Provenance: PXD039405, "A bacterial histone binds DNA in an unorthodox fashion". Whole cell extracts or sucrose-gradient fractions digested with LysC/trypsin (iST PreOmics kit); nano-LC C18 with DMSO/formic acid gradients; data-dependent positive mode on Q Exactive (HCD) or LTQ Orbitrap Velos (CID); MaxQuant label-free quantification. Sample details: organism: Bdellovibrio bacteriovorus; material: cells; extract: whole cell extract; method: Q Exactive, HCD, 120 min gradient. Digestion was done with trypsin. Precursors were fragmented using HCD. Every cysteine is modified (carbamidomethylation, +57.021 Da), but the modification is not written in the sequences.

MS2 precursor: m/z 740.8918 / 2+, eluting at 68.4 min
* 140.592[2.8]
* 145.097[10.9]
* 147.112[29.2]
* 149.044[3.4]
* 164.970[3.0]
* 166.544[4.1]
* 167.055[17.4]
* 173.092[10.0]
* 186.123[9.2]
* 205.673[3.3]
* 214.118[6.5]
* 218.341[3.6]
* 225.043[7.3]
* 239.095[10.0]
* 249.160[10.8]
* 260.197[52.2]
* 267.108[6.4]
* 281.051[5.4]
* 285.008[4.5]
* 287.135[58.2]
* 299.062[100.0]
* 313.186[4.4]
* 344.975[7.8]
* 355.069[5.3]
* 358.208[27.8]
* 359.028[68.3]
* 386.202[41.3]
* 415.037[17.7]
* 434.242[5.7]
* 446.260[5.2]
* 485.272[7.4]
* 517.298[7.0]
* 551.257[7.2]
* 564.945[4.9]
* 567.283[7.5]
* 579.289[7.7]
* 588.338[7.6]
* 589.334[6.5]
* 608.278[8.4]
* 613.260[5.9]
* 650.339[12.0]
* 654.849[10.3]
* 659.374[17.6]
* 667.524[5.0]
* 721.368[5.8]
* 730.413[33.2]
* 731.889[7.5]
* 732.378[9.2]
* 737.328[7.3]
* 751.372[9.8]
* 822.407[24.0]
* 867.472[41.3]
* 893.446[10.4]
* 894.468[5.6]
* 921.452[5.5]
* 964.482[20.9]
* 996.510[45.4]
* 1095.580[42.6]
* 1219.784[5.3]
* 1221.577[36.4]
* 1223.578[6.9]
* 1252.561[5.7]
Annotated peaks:
147.112 y1
260.197 y2
446.260 y4
517.298 y5
588.338 y6
659.374 y7
730.413 y8
867.472 y9
434.242 y9++
996.510 y10
1095.580 y11
654.849 y13++
173.092 b2
287.135 b3
386.202 b4
485.272 b5
751.372 b7
822.407 b8
893.446 b9
964.482 b10
1221.577 b13
145.097 a2
358.208 a4
731.889 parent-H2O++
732.378 parent-NH3++
186.123 int NV-CO
214.118 int NV
267.108 int EH
313.186 int NVV
Best candidate: TANVVEHAAAAADLK
Estimated confidence: almost certain, 99%
Modified residues: none
Chemical formula: C63H105N19O22
Error: +0.6 ppm
Cleavages seen: 12 of 14
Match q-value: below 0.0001
Protein: Electron transfer flavoprotein subunit alpha (B9G79_00055, A0A1Z3N3L6)
Protein positions: 168-182
Precursor neutral mass: 1479.769 Da